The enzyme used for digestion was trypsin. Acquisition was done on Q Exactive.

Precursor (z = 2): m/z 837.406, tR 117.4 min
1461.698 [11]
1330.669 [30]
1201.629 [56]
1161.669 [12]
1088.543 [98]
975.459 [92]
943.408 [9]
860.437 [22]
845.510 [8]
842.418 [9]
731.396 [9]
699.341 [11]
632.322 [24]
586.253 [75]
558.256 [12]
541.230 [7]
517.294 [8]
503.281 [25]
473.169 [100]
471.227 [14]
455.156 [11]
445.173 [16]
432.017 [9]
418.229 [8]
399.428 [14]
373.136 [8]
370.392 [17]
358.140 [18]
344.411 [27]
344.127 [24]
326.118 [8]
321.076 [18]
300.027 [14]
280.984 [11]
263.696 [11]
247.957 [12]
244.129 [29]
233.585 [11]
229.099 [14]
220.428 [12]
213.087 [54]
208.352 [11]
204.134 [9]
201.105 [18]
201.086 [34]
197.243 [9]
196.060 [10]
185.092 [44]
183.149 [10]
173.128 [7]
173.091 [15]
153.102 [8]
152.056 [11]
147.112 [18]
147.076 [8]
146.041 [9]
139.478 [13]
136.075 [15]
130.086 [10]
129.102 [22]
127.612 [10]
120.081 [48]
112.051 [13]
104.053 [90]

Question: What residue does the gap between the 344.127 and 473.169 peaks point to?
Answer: Gap: 129.042 | Match: glutamate (E) | Residue mass: 129.043

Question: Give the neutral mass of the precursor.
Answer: 1672.797 Da, i.e. (m/z − 1.00728) × 2.

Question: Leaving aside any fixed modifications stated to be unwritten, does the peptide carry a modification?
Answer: No, none.

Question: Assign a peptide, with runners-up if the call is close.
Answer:
  DPMELLDEVENELK - highly likely, 90%

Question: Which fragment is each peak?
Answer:
104.05: Imm-M
129.10: y(1)-H2O
130.09: y(1)-NH3
147.11: y(1)
185.09: a(2)
201.11: int PM-CO
213.09: b(2)
229.10: int PM
326.12: b(3)-H2O
344.13: b(3)
358.14: int PME
373.14: int ENE
445.17: a(4)
455.16: b(4)-H2O
471.23: int PMEL
473.17: b(4)
503.28: y(4)
558.26: a(5)
586.25: b(5)
632.32: y(5)
699.34: b(6)
731.40: y(6)
842.42: y(7)-H2O
860.44: y(7)
943.41: b(8)
975.46: y(8)
1088.54: y(9)
1201.63: y(10)
1330.67: y(11)
1461.70: y(12)

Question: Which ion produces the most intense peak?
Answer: It is b(4) at m/z 473.169: the first 4 residues (DPME), charge 1+.